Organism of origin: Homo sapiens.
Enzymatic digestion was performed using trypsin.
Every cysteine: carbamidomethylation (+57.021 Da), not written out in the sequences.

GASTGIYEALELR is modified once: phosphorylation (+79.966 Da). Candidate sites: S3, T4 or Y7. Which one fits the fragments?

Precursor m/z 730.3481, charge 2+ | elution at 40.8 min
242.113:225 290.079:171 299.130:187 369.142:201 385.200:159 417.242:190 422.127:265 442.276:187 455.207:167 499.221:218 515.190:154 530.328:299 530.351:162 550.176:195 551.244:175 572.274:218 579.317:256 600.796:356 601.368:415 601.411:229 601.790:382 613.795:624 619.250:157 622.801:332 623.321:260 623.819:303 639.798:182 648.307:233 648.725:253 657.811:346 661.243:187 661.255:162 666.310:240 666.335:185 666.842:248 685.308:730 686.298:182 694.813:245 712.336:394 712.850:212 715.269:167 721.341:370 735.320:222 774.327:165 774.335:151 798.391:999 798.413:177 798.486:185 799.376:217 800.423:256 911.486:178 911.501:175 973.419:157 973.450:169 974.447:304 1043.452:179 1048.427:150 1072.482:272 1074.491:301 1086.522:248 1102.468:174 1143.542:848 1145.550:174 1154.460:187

y9++ at 572.274, y8+ at 1086.522 and y9+ at 1143.542: consistent with Y7, not with T4. Ion evidence (y10++ at 622.801, y8+ at 1086.522 and y9+ at 1143.542) fits Y7, not S3. The residue carrying it is Y7: GASTGIY[Phospho]EALELR.

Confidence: 0.99
Peak labels: 299.130 is b4-H2O+ | 417.242 is y3+ | 515.190 is int. TGIY[Phospho] | 530.328 is y4+ | 572.274 is y9++ | 601.368 is y5+ | 613.795 is y10-H2O++ | 622.801 is y10++ | 657.811 is y11-NH3++ | 666.310 is y11++ | 721.341 is precursor-H2O++ | 973.450 is y7+ | 1043.452 is b10+ | 1086.522 is y8+ | 1143.542 is y9+ | 1154.460 is b11-H2O+